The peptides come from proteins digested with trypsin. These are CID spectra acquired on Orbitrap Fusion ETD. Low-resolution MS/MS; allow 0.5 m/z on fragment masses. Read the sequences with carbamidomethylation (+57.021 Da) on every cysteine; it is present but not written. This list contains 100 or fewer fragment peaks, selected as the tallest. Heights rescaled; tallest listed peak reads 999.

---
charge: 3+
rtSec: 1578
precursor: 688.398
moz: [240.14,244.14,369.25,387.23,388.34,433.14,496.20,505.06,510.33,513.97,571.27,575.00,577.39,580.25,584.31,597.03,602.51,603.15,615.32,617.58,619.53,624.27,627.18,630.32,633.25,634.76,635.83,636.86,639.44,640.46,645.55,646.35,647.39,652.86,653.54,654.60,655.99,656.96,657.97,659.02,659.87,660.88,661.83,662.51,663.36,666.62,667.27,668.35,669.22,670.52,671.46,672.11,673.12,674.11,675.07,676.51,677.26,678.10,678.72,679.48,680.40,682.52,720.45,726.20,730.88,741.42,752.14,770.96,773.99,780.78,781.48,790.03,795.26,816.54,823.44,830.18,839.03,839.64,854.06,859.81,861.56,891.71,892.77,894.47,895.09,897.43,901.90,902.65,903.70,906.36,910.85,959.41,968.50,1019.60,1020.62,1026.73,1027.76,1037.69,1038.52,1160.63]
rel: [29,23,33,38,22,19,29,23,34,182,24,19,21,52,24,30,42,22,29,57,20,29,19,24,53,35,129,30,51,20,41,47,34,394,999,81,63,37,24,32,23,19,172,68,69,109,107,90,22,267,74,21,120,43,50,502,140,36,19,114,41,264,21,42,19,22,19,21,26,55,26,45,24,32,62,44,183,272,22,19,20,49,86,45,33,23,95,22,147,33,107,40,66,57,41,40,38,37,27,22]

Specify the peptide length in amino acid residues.
18 amino acid residues.

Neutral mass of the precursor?
2062.172 Da, found by subtracting 1.00728 from the m/z and multiplying the difference by 3.

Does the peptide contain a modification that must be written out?
No.

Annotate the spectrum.
y2+ +PK = 244.14, y7+ = 816.54, y9+ +PL = 1026.73, y9++ = 513.97, y12++ +PAK = 661.83, y15++ +PEK = 839.03, y16++ +E = 903.70, b3+ +EKE = 387.23, b6+ +PEK = 741.42, b9+ +PAK = 1037.69, b16++ = 910.85, y12-H2O++ = 652.86, b16-H2O++ or b16-NH3++ = 901.90, precursor-H2O+++ = 682.52, b9+ iso1 = 1038.52

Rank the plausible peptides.
EKEPEKPAKPLTTEKLPK [0.99]

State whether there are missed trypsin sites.
The number of missed sites is 2: after K2 and K15.

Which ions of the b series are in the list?
b3, b6, b9 and b16.

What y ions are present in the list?
y2, y7, y9, y12, y15 and y16.